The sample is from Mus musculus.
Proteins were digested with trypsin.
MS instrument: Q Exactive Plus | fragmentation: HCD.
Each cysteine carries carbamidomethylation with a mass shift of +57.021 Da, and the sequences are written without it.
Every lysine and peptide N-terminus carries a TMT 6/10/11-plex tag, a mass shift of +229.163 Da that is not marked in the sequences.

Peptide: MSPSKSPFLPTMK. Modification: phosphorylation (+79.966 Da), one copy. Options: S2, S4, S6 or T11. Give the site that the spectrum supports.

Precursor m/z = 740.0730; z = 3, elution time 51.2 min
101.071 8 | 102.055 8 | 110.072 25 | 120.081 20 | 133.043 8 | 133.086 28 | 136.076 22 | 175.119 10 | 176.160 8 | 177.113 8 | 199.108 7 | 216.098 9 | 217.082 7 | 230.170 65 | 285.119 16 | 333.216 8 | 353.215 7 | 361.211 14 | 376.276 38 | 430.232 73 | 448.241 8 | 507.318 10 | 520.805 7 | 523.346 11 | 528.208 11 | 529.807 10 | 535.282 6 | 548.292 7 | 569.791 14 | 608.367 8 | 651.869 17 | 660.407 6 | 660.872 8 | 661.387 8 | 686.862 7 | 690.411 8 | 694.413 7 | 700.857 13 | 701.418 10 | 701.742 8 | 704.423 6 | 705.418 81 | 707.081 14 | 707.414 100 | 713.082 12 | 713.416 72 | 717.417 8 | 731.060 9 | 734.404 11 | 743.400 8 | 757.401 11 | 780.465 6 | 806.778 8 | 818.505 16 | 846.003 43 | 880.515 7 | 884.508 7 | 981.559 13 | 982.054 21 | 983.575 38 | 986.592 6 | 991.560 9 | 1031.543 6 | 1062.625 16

Agreement with b2 at 528.208 and y11 2+ at 846.003 is found for S2 but not for S4. Ion(s) b2 at 528.208, b5 2+ at 535.282 and y11 2+ at 846.003: match for S2, no match for S6. S2 fits y4 at 705.418, y5 at 818.505 and y11 2+ at 846.003; the alternative, T11, fails to. Site assignment: S2 (MS(+79.97)PSKSPFLPTMK).

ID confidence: 0.98
Annotated peaks: 120.081 (imm F) | 199.108 (PT internal) | 230.170 (cleaved tag) | 333.216 (a1) | 353.215 (y4 2+) | 361.211 (b1) | 376.276 (y1) | 430.232 (b2-H3PO4) | 507.318 (y2) | 528.208 (b2) | 529.807 (b6-H3PO4 2+) | 535.282 (b5 2+) | 569.791 (b6-H2O 2+) | 608.367 (y3) | 651.869 (b8-H3PO4 2+) | 700.857 (b8 2+) | 705.418 (y4) | 707.414 (precursor-H3PO4 3+) | 734.404 (precursor-NH3 3+) | 757.401 (b9 2+) | 818.505 (y5) | 846.003 (y11 2+) | 880.515 (y12-H3PO4 2+) | 1062.625 (y7)